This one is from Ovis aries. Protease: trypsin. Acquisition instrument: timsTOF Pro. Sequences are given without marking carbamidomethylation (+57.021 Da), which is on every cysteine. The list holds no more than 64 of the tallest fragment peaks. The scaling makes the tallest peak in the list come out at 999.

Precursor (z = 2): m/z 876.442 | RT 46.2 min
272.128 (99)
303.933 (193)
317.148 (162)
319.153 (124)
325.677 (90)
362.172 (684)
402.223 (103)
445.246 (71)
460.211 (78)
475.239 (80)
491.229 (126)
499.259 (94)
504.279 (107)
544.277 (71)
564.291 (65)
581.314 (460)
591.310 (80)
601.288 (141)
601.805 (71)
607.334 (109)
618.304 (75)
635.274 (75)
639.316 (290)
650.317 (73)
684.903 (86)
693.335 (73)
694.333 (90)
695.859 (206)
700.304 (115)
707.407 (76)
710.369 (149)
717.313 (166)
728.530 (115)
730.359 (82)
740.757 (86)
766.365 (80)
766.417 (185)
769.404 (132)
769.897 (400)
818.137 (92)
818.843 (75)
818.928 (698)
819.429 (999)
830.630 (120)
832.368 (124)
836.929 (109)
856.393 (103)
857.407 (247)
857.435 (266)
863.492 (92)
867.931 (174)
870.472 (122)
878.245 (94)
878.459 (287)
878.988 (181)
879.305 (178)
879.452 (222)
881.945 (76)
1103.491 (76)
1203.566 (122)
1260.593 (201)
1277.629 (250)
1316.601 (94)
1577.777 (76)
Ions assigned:
819.429	y13 2+ M+1
818.928	y13 2+
362.172	b3
581.314	y4
639.316	y10 2+
1277.629	y10
879.452	b8
695.859	y11 2+
1260.593	y10-NH3
867.931	prec-NH3 2+
710.369	y5
601.288	b6-H2O
769.404	y12 2+
1203.566	y9-NH3
856.393	y6-NH3
1316.601	b11-H2O
766.365	b7
1577.777	b13
693.335	y5-NH3
601.805	y9-H2O 2+
564.291	y4-NH3
Leading candidate: DVFLGSFLYEYSRR
Conf.: 99%
Mods: none; Theoretical neutral mass: 1750.8679 Da; Cleavages seen: 9 of 13; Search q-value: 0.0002